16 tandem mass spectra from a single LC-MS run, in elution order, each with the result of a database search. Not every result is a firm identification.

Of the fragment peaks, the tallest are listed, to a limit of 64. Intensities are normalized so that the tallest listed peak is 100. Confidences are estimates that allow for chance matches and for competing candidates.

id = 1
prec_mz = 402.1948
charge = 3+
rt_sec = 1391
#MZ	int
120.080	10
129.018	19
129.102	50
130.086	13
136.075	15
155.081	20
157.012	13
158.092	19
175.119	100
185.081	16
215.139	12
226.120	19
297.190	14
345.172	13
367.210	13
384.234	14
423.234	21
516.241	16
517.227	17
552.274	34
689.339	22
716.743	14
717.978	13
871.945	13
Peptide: GGQATTHEFTR
Posterior probability: 80%
Measured neutral mass: 1203.563 Da
Explained peaks: imm F at 120.080 | y1-NH3 at 158.092 | y1 at 175.119 | y5^2 at 345.172 | y3 at 423.234 | b6 at 516.241 | y4 at 552.274 | y5 at 689.339

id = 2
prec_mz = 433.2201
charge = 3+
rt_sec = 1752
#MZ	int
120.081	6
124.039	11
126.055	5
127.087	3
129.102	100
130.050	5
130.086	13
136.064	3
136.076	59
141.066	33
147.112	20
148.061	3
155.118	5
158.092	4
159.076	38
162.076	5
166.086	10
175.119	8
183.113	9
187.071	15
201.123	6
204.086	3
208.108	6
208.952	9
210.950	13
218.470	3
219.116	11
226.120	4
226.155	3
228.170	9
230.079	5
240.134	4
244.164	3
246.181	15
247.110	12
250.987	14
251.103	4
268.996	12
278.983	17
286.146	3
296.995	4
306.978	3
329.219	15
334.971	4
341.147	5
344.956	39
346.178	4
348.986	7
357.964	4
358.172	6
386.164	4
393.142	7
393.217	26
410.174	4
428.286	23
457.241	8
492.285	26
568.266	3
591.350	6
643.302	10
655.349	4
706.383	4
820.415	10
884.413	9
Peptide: GEVKNDYVM(ox)VK
Posterior probability: 99%
Bonds covered: 7 of 10
Measured neutral mass: 1296.638 Da
Explained peaks: y1-H2O at 129.102 | y1-NH3 at 130.086 | imm Y at 136.076 | y1 at 147.112 | a2 at 159.076 | b2 at 187.071 | y2-H2O at 228.170 | y2 at 246.181 | y3-CH4SO at 329.219 | internal VM(ox)V at 346.178 | internal KND at 358.172 | internal NDY at 393.142 | y3 at 393.217 | internal YVM(ox) at 410.174 | y4-CH4SO at 428.286 | internal VKND at 457.241 | y4 at 492.285 | y5-CH4SO at 591.350 | b6 at 643.302 | y5 at 655.349 | y7-CH4SO at 820.415 | y7 at 884.413

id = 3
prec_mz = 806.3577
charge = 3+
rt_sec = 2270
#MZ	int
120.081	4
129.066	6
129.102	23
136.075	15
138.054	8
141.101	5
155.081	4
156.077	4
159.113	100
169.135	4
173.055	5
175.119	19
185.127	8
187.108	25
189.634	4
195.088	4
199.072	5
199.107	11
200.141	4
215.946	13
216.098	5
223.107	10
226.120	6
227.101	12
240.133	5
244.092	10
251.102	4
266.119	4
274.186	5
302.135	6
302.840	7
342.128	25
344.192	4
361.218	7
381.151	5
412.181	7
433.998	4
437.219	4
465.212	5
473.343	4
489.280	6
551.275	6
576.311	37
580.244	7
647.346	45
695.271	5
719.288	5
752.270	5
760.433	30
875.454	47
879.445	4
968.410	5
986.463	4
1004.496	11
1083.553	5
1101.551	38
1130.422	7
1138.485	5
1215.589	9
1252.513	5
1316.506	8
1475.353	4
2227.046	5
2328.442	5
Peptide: SVDGAASGHDSSMNPEDLASQSVR
Posterior probability: 60%
Alternative assignments: SVDGAAAGHDSSM(ox)NPEDLASQSVR (prob. 30%)
Measured neutral mass: 2416.051 Da
Explained peaks (top candidate): internal GA at 129.066 | a2 at 159.113 | internal DG at 173.055 | y1 at 175.119 | internal LA at 185.127 | b2 at 187.108 | internal GH at 195.088 | internal PE-CO at 199.107 | internal SQ at 216.098 | internal PE at 227.101 | internal DGA at 244.092 | y2 at 274.186 | b3 at 302.135 | internal PED at 342.128 | y3-NH3 at 344.192 | y3 at 361.218 | b5-H2O at 412.181 | y4 at 489.280 | y10^2 at 551.275 | y5 at 576.311 | y6 at 647.346 | y7 at 760.433 | y8 at 875.454 | y9 at 1004.496 | y10-H2O at 1083.553 | y10 at 1101.551 | y11 at 1215.589 | b14 at 1316.506

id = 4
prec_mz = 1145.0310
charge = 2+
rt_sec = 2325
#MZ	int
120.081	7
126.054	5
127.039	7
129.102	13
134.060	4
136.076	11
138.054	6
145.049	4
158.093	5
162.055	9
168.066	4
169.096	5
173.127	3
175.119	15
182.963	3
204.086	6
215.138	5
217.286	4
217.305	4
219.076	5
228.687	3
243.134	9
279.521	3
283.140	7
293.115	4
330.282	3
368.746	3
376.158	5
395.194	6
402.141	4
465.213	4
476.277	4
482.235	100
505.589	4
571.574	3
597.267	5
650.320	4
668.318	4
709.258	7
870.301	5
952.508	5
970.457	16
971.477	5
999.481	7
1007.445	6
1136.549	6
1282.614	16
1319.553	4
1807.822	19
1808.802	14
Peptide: YEGGQTSQRPSQPYIDYGSR
Posterior probability: 90%
Bonds covered: 6 of 19
Measured neutral mass: 2288.047 Da
Explained peaks: imm Y at 136.076 | y1-NH3 at 158.093 | y1 at 175.119 | b2 at 293.115 | y4-NH3 at 465.213 | y4 at 482.235 | y5 at 597.267 | y8 at 970.457 | b9 at 1007.445 | y11 at 1282.614 | b16 at 1807.822

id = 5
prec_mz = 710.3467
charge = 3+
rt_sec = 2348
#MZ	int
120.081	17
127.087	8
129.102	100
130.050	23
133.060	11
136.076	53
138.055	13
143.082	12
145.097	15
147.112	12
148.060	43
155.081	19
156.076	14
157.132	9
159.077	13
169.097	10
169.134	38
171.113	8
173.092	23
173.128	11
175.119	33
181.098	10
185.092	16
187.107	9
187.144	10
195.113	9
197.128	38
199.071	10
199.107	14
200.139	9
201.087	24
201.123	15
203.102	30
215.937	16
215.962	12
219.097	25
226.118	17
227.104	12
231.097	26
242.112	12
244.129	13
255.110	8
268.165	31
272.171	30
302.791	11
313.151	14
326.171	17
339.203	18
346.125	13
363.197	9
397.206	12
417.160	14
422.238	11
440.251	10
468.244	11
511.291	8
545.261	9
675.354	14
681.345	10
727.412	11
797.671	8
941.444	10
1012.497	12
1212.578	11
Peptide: TEDAKPVEAAAEPVAATSATAE
Posterior probability: 90%
Bonds covered: 9 of 21
Measured neutral mass: 2128.018 Da
Explained peaks: y1-H2O at 130.050 | y1 at 148.060 | y2-H2O at 201.087 | a2 at 203.102 | y2 at 219.097 | internal AAT-H2O at 226.118 | b2 at 231.097 | internal AAT at 244.129 | internal PVA at 268.165 | b6-NH3^2 at 313.151 | internal PVE at 326.171 | internal PVAA at 339.203 | b3 at 346.125 | internal PVEA at 397.206 | b4 at 417.160 | internal PVAAT at 440.251 | internal PVEAA at 468.244 | b5 at 545.261 | b9 at 941.444 | b10 at 1012.497 | b12 at 1212.578

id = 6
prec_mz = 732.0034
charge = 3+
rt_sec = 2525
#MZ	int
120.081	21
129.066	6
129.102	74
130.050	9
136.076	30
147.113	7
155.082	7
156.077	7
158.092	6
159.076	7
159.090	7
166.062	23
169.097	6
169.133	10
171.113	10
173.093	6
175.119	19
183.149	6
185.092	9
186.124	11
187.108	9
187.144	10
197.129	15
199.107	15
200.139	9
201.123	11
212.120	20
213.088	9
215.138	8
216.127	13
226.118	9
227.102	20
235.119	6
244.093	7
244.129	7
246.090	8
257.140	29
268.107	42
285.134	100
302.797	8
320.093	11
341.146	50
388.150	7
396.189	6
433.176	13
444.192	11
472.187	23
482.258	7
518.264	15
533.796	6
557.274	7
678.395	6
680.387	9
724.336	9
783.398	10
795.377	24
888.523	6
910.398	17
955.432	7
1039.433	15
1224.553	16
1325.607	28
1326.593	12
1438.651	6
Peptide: FHPENMITGKEDASNNYAR
Posterior probability: 90%
Bonds covered: 8 of 18
Measured neutral mass: 2192.988 Da
Explained peaks: imm F at 120.081 | imm Y at 136.076 | y1-NH3 at 158.092 | y1 at 175.119 | a2 at 257.140 | b2 at 285.134 | internal PEN at 341.146 | internal PENM at 472.187 | y6 at 724.336 | y7 at 795.377 | y8 at 910.398 | y17^2 at 955.432 | y9 at 1039.433 | y11 at 1224.553 | y12 at 1325.607

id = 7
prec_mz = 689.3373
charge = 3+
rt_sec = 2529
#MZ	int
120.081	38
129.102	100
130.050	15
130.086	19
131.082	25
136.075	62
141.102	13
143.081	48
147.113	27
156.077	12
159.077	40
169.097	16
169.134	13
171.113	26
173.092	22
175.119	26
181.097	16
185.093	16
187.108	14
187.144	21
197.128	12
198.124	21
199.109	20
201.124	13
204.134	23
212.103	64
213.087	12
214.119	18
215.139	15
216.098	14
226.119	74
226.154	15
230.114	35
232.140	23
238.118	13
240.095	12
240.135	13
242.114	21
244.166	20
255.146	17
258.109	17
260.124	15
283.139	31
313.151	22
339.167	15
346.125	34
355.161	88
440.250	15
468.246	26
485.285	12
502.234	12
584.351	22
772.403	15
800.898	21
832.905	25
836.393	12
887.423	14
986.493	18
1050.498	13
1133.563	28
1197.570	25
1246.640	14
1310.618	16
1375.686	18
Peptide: AASATPQEIFVDRSGM(ox)GQGK
Posterior probability: 90%
Bonds covered: 7 of 19
Measured neutral mass: 2064.990 Da
Explained peaks: imm F at 120.081 | y1-H2O at 129.102 | y1-NH3 at 130.086 | b2 at 143.081 | y1 at 147.113 | y2-NH3 at 187.108 | y2 at 204.134 | b3-H2O at 212.103 | b3 at 230.114 | internal SAT-H2O at 242.114 | internal SAT at 260.124 | b4-H2O at 283.139 | internal PQE at 355.161 | internal PQEI at 468.246 | y8-CH4SO at 772.403 | y15^2 at 832.905 | y10 at 1050.498 | y11-CH4SO at 1133.563 | y11 at 1197.570

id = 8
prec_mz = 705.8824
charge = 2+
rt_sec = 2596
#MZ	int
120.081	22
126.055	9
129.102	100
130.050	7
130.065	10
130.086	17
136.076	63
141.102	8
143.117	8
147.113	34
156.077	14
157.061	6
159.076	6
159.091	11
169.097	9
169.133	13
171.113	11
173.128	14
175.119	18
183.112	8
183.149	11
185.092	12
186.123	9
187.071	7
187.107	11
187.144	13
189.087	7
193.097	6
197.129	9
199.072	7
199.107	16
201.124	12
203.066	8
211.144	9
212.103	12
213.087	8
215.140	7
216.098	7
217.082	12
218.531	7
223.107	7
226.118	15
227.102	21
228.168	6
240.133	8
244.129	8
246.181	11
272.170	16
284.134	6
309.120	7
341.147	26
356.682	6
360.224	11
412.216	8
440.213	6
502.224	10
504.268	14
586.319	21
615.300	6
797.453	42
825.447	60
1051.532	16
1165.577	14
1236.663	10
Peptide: SEERLPIPENVK
Posterior probability: 99%
Bonds covered: 7 of 11
Measured neutral mass: 1409.750 Da
Explained peaks: y1-H2O at 129.102 | y1-NH3 at 130.086 | y1 at 147.113 | a2 at 189.087 | b2-H2O at 199.072 | b2 at 217.082 | y2-H2O at 228.168 | y2 at 246.181 | internal PEN at 341.147 | b6^2 at 356.682 | y3 at 360.224 | internal PENV at 440.213 | b4 at 502.224 | y5 at 586.319 | a7 at 797.453 | b7 at 825.447 | b9 at 1051.532 | b10 at 1165.577

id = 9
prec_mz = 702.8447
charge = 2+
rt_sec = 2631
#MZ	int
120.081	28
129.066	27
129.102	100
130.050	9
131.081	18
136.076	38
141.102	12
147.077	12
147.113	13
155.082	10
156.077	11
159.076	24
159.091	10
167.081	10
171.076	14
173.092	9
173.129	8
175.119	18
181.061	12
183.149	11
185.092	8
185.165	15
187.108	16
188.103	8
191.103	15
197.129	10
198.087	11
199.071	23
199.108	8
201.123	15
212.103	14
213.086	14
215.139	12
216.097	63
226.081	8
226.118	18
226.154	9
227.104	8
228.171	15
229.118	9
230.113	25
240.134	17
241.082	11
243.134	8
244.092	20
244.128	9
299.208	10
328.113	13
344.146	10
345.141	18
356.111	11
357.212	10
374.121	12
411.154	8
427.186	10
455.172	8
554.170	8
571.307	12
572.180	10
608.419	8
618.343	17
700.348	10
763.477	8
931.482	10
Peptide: TNEEDVVKEIGTA
Posterior probability: 70%
Measured neutral mass: 1403.675 Da
Explained peaks: y2-H2O at 173.092 | a2 at 188.103 | y2 at 191.103 | b2-H2O at 198.087 | b2-NH3 at 199.071 | b2 at 216.097 | y3-H2O at 230.113 | b3-NH3 at 328.113 | internal EDV at 344.146 | b3 at 345.141 | internal EED-H2O at 356.111 | internal VKE at 357.212 | internal EED at 374.121 | b5-NH3 at 572.180 | y6 at 618.343

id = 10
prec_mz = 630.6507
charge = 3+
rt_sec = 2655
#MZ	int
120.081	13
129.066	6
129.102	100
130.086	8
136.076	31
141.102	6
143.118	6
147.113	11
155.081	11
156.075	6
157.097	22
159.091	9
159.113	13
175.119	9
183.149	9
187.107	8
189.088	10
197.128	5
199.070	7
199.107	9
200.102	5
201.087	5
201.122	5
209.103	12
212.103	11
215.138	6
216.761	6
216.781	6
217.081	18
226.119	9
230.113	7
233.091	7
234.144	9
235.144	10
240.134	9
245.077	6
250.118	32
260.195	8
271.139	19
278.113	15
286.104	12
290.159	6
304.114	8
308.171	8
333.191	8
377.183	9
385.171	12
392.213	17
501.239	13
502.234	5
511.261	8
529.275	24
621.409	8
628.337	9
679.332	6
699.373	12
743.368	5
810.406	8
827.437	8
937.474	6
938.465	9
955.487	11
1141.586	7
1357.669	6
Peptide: GVNYVSESVQQAVHGTSK
Posterior probability: 99%
Bonds covered: 12 of 17
Measured neutral mass: 1888.930 Da
Explained peaks: a2 at 129.102 | y1-NH3 at 130.086 | imm Y at 136.076 | y1 at 147.113 | b2 at 157.097 | y3-H2O^2 at 159.091 | internal VS-CO at 159.113 | internal VS at 187.107 | internal TS at 189.088 | internal SE-H2O at 199.070 | internal QA at 200.102 | internal SE at 217.081 | y2 at 234.144 | internal NY-CO at 250.118 | b3 at 271.139 | internal NY at 278.113 | internal SES-H2O at 286.104 | internal SES at 304.114 | internal AVH at 308.171 | internal VNY at 377.183 | y4 at 392.213 | y5-H2O at 511.261 | y5 at 529.275 | y6 at 628.337 | y13^2 at 679.332 | y7 at 699.373 | y15^2 at 810.406 | y8 at 827.437 | y9-H2O at 937.474 | y9-NH3 at 938.465 | y9 at 955.487 | y11 at 1141.586 | y13 at 1357.669

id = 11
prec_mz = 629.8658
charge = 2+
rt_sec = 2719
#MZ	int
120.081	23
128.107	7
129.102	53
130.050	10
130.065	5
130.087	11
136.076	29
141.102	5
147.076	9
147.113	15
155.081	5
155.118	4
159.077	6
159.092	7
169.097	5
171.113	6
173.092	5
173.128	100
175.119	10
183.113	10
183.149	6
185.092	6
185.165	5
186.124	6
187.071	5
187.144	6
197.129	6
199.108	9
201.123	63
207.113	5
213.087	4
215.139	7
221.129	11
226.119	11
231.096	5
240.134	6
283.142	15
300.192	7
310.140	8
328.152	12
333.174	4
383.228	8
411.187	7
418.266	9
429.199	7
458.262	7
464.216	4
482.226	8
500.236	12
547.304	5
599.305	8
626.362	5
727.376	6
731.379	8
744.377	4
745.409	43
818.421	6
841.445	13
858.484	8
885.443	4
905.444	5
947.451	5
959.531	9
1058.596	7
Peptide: TVVTLPTETAVK
Posterior probability: 99%
Bonds covered: 7 of 11
Measured neutral mass: 1257.717 Da
Explained peaks: y1-H2O at 129.102 | y1-NH3 at 130.087 | y1 at 147.113 | internal TA-H2O at 155.081 | internal AV at 171.113 | internal TA at 173.092 | a2 at 173.128 | b2-H2O at 183.113 | internal TL-CO at 187.144 | internal TL-H2O at 197.129 | internal PT at 199.108 | b2 at 201.123 | internal TE-H2O at 213.087 | internal TL at 215.139 | internal TE at 231.096 | b3 at 300.192 | internal PTE-H2O at 310.140 | internal PTE at 328.152 | b4-H2O at 383.228 | y4 at 418.266 | internal PTET at 429.199 | internal PTETA at 500.236 | y5 at 547.304 | internal PTETAV at 599.305 | y7 at 745.409 | y8 at 858.484 | y9 at 959.531 | y10 at 1058.596

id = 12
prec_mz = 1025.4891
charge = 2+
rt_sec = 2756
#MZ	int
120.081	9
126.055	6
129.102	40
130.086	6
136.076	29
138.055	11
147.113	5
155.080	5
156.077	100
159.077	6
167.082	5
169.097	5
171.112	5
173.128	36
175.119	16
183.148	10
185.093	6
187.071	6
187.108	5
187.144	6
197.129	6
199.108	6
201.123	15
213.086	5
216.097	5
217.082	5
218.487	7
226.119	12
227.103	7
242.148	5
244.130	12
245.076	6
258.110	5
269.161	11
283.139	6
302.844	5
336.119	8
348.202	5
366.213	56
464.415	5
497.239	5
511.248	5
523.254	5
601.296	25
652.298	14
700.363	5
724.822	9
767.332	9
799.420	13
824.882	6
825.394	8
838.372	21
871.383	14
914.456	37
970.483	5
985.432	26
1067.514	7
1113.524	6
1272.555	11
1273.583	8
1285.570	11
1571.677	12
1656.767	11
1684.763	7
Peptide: SRELDVVDGGEDGQNIPLH
Posterior probability: 90%
Bonds covered: 9 of 18
Measured neutral mass: 2048.964 Da
Explained peaks: y1 at 156.077 | y2 at 269.161 | y3-H2O at 348.202 | y3 at 366.213 | b5 at 601.296 | b6 at 700.363 | b7 at 799.420 | b8 at 914.456 | b12 at 1272.555 | b15 at 1571.677 | b16 at 1684.763

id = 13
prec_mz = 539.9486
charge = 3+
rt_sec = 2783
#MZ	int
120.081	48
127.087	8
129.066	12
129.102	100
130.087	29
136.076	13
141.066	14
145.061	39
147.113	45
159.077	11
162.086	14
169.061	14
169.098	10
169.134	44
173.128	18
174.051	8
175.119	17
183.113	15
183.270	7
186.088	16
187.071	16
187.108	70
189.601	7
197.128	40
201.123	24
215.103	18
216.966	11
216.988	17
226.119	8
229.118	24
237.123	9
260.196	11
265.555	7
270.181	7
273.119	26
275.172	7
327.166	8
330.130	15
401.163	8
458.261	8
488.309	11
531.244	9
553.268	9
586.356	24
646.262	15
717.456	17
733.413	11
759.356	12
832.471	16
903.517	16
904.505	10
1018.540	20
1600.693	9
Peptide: SGQLDVDADTKDLLK
Posterior probability: 99%
Bonds covered: 9 of 14
Measured neutral mass: 1616.824 Da
Explained peaks: y1-H2O at 129.102 | y1-NH3 at 130.087 | b2 at 145.061 | y1 at 147.113 | y2 at 260.196 | b3 at 273.119 | internal DVD at 330.130 | internal TKDL at 458.261 | y4 at 488.309 | y6 at 717.456 | y7 at 832.471 | y8 at 903.517 | y9 at 1018.540

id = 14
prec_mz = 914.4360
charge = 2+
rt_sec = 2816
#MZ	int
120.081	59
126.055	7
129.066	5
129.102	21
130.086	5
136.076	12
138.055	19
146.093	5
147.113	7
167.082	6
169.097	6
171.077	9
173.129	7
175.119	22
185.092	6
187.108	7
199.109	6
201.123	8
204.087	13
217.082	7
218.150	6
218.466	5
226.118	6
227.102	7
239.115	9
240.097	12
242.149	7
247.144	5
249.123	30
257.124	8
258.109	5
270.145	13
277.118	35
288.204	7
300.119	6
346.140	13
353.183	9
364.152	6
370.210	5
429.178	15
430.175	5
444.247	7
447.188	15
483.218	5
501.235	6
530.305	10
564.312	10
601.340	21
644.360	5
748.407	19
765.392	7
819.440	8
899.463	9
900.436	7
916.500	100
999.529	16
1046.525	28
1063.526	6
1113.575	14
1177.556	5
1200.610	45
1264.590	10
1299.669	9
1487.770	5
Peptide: FESTVSNM(ox)PAFANQLR
Posterior probability: 99%
Bonds covered: 12 of 15
Measured neutral mass: 1826.857 Da
Explained peaks: imm F at 120.081 | internal PA at 169.097 | internal TV-CO at 173.129 | y1 at 175.119 | internal VS at 187.108 | internal TV at 201.123 | internal ES at 217.082 | internal QL at 242.149 | a2 at 249.123 | b2 at 277.118 | y2 at 288.204 | b3-H2O at 346.140 | b3 at 364.152 | internal NM(ox)PA at 430.175 | b4-H2O at 447.188 | y4 at 530.305 | y5 at 601.340 | y6 at 748.407 | y7 at 819.440 | y8-NH3 at 899.463 | y8 at 916.500 | y9-CH4SO at 999.529 | y9-NH3 at 1046.525 | y9 at 1063.526 | y10-CH4SO at 1113.575 | y10 at 1177.556 | y11-CH4SO at 1200.610 | y11 at 1264.590

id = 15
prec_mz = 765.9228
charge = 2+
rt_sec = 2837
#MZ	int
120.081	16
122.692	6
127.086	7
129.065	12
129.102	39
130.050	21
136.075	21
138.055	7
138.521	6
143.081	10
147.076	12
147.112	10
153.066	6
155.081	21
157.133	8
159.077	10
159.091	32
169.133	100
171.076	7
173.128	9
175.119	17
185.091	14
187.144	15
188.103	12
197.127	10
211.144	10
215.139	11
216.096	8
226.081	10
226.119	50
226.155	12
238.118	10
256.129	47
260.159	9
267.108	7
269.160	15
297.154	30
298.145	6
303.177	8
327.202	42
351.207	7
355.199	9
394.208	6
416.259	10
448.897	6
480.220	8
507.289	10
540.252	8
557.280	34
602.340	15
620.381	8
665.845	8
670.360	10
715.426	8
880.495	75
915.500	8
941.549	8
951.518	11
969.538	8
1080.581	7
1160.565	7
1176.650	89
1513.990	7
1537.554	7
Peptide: TGPVPGAAPLLPNNGR
Posterior probability: 99%
Bonds covered: 8 of 15
Measured neutral mass: 1529.831 Da
Explained peaks: b2 at 159.077 | y1 at 175.119 | internal PGA at 226.119 | b3-H2O at 238.118 | b3 at 256.129 | internal PGAA at 297.154 | a4 at 327.202 | b4 at 355.199 | internal PGAAP at 394.208 | internal PGAAPL at 507.289 | y5-NH3 at 540.252 | y5 at 557.280 | y6 at 670.360 | y8 at 880.495 | y9 at 951.518 | y12 at 1176.650

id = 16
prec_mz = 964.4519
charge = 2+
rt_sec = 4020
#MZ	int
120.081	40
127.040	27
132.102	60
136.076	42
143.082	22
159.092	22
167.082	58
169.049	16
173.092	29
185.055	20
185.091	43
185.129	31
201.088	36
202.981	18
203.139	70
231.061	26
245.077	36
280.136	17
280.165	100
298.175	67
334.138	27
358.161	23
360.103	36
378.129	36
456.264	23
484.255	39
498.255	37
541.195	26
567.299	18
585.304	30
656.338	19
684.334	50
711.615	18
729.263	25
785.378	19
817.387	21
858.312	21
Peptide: AEPSLWTSYFDDELAAL
Posterior probability: 90%
Bonds covered: 6 of 16
Measured neutral mass: 1926.889 Da
Explained peaks: imm F at 120.081 | y1 at 132.102 | imm Y at 136.076 | imm W at 159.092 | a2 at 173.092 | y2-H2O at 185.129 | b2 at 201.088 | y2 at 203.139 | internal PSL-H2O at 280.165 | internal PSL at 298.175 | internal DEL at 358.161 | internal DDE at 360.103 | internal FDD at 378.129 | internal PSLW at 484.255 | b5 at 498.255 | internal YFDD at 541.195 | internal PSLWT at 585.304 | a6 at 656.338 | b6 at 684.334 | b7 at 785.378

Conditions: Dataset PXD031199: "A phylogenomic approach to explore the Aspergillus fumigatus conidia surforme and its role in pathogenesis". Trypsin shaving of the conidial surface of four Aspergillus species (A. fumigatus, A. fischeri, A. oerlinghausenensis, A. lentulus) in resting and swollen (4 h germinated) conidia. The aim is to find surface proteins unique to A. fumigatus. Three biological replicates per species. Proteolysis: trypsin. Spectrometer: Q Exactive HF.